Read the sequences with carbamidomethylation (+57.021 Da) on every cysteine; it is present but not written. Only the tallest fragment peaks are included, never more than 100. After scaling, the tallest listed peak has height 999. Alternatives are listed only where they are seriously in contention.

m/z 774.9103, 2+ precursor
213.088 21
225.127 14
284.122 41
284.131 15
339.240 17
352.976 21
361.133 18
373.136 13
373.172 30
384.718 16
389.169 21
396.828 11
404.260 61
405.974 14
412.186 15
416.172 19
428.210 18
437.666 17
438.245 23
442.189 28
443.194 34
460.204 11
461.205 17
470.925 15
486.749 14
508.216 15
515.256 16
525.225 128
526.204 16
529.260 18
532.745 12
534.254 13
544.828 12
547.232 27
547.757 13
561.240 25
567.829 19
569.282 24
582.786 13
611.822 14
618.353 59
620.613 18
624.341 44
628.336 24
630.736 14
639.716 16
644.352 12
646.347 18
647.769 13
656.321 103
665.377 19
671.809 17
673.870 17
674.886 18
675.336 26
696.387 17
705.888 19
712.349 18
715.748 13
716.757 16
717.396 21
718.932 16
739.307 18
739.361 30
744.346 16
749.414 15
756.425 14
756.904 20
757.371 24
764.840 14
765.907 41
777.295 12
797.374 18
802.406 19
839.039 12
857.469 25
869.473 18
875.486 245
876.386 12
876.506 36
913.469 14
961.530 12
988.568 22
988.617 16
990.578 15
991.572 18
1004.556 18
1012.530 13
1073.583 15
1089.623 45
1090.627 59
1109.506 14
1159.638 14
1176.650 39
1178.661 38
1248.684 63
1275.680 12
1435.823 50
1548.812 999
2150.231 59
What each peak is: y3 at 404.260 | y5 at 618.353 | y8 at 875.486 | y8 2+ at 438.245 | y9 at 988.568 | y10 at 1089.623 | y11 at 1176.650 | y12 2+ at 624.341 | y13 2+ at 673.870 | y14 2+ at 717.396 | b4 at 373.172 | b5 at 460.204 | b6 at 561.240 | y7-H2O at 756.425 | y8-H2O at 857.469 | y11-NH3 at 1159.638 | y13-NH3 2+ at 665.377 | b3-H2O at 284.122 | b5-H2O at 442.189 | b7-H2O at 656.321 | b8-H2O at 757.371 | b10-H2O at 913.469 | b11-H2O at 1012.530 | prec-H2O 2+ at 765.907 | prec at 1548.812 | y10 13C at 1090.627
Peptide: DSVASTITGVVDRTK
Certainty: 99%
Modifications: none
Precursor error: -6.1 ppm
Matched intensity: 57%
Bond coverage: 9 of 14
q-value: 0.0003

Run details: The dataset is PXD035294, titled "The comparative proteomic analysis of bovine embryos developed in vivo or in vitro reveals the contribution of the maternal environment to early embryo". Species sampled: Bos taurus. Sample details: material: pool of 4 embryos; time: blastocyst. Enzymatic digestion was performed using trypsin. Measurements were performed with timsTOF as the instrument.